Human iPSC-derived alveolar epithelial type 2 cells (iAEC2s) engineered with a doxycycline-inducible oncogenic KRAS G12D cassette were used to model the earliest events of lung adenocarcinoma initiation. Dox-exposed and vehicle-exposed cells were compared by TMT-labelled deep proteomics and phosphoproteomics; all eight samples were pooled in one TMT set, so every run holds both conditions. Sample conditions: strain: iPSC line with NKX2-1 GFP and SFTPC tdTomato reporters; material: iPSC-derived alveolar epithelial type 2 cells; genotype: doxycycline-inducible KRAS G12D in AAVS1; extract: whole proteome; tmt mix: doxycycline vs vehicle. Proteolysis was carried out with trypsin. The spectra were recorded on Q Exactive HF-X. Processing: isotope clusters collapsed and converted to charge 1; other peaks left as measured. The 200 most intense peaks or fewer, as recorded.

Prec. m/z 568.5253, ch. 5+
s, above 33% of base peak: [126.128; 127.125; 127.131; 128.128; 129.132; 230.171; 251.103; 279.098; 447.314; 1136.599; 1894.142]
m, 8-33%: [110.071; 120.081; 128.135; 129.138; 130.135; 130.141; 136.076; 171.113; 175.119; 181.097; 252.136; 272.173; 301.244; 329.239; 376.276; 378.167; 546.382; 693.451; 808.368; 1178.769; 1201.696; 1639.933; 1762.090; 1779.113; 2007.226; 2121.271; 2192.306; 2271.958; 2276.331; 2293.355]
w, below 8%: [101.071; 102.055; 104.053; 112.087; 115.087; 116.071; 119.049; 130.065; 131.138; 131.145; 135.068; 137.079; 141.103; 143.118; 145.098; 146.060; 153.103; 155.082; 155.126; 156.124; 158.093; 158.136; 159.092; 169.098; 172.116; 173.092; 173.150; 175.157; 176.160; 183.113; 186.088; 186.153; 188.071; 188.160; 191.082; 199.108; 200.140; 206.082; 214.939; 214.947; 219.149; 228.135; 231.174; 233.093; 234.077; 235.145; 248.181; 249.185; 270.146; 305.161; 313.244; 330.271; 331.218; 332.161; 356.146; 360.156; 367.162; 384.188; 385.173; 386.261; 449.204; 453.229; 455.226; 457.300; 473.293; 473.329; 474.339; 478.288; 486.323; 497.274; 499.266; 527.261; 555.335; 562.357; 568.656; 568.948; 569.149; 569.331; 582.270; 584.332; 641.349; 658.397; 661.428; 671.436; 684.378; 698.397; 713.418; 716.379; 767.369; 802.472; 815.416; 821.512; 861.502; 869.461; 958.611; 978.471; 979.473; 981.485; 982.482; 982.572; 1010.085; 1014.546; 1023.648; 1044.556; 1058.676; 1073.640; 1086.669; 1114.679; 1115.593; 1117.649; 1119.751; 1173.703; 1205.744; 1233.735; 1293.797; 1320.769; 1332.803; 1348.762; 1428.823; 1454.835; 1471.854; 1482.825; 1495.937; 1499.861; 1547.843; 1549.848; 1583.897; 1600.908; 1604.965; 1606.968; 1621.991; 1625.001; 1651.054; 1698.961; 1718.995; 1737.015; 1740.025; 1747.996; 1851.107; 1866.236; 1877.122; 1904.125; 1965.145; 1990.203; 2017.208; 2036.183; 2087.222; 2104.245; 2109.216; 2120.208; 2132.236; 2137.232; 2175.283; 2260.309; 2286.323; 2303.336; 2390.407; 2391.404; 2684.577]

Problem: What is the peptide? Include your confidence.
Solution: DYVAPTANLDQK[TMT6plex]DK[TMT6plex]QFVAK[TMT6plex] (high, 99%)

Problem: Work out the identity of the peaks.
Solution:
- 251.103: a2+
- 230.171: intact tag
- 129.132: tag reporter
- 279.098: b2+
- 127.131: tag reporter
- 127.125: tag reporter
- 128.128: tag reporter
- 447.314: y2+
- 126.128: tag reporter
- 1894.142: y10+
- 130.141: tag reporter
- 129.138: tag reporter
- 130.135: tag reporter
- 1779.113: y9+
- 136.076: immonium Y
- 2192.306: y13+
- 2293.355: y14+
- 128.135: tag reporter
- 1178.769: y6+
- 2121.271: y12+
- 376.276: y1+
- 378.167: b3+
- 2007.226: y11+
- 546.382: y3+
- 171.113: internal VA
- 120.081: immonium F
- 181.097: internal PT-H2O
- 1762.090: y9-NH3+
- 252.136: internal APT-H2O
- 2276.331: y14-NH3+
- 693.451: y4+
- 1651.054: y8+
- 199.108: internal PT
- 1293.797: y7+
- 2175.283: y13-NH3+
- 2104.245: y12-NH3+
- 2390.407: y15+
- 143.118: internal VA-CO
- 384.188: internal PTAN
- 270.146: internal APT
- 449.204: b4+
- 141.103: internal AP-CO
- 169.098: internal AP
- 231.174: intact tag iso1
- 158.093: internal AN-CO
- 1877.122: y10-NH3+
- 821.512: y5+
- 137.079: immonium Y iso1
- 958.611: internal QK[TMT6plex]DK[TMT6plex]
- 186.088: internal AN
- 200.140: internal NL-CO
- 716.379: internal DQK[TMT6plex]D
- 101.071: immonium Q
- 473.293: internal K[TMT6plex]D
- 360.156: b3-H2O+
- 1990.203: y11-NH3+
- 486.323: internal QK[TMT6plex]
- 228.135: internal NL
- 145.098: internal TA-CO
- 172.116: internal VA iso1
- 173.092: internal TA
- 497.274: internal PTANL
- 155.082: internal TA-H2O
- 131.138: tag reporter
- 131.145: tag reporter
- 2391.404: y15+ iso1

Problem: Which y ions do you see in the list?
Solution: y1, y2, y3, y4, y5, y6, y7, y8, y9, y10, y11, y12, y13, y14 and y15.

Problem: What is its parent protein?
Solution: Staphylococcal nuclease domain-containing protein 1 (SND1, Q7KZF4), residues 328 to 346.

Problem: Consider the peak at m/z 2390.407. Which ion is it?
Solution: The ion at m/z 2390.407 is y15+, corresponding to the last 15 residues (PTANLDQKDKQFVAK), charge 1+.